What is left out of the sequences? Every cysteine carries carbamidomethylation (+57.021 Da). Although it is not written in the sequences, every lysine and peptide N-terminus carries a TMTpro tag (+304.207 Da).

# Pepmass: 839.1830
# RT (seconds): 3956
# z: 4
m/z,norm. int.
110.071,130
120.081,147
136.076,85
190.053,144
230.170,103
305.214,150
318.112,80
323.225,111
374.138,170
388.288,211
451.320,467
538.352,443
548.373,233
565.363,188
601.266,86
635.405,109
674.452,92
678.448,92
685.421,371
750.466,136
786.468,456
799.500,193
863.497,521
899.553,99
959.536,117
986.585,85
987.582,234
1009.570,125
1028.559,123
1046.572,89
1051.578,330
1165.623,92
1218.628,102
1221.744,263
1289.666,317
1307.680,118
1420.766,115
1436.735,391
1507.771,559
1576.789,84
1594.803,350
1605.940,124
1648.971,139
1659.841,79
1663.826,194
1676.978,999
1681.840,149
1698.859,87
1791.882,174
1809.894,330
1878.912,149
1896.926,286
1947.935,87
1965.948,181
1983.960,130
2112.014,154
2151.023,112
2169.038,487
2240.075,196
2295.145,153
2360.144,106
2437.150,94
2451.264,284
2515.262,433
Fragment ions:
120.081	imm. F
305.214	tag ion
451.320	y(1)
538.352	y(2)
685.421	y(3)
786.468	y(4)
899.553	y(5)
986.585	y(6)
1218.628	b(7)
1289.666	b(8)
1436.735	b(9)
1507.771	b(10)
1576.789	b(11)-H2O
1594.803	b(11)
1663.826	b(12)-H2O
1681.840	b(12)
1791.882	b(13)-H2O
1809.894	b(13)
1878.912	b(14)-H2O
1896.926	b(14)
1965.948	b(15)-H2O
1983.960	b(15)
2112.014	b(16)
2151.023	b(17)-H2O
2169.038	b(17)
2240.075	b(18)
2437.150	b(20)-H2O
Leading candidate: LQREEEEAFASSQSSQGAQSLTFSK
Probability correct: 99%
Formula: C131[13C]14H231N35[15N]4O51 | Theoretical neutral mass: 3352.7032 Da | Mass error: -0.1 ppm | Backbone bonds with an ion: 18 of 24 | From protein: RAB guanine nucleotide exchange factor 1 (Rabgef1, A0A8I6ABA8) | Measured neutral mass: 3352.703 Da

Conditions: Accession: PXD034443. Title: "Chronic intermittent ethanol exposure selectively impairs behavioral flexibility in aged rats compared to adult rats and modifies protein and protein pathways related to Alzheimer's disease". Sample origin: Rattus norvegicus. The sample: material: hippocampus; time: young adult (8 weeks old at start); tmt mix: ethanol gavage and water gavage rats; fraction: 22. The proteins underwent trypsin digestion. Data were collected on Q Exactive HF.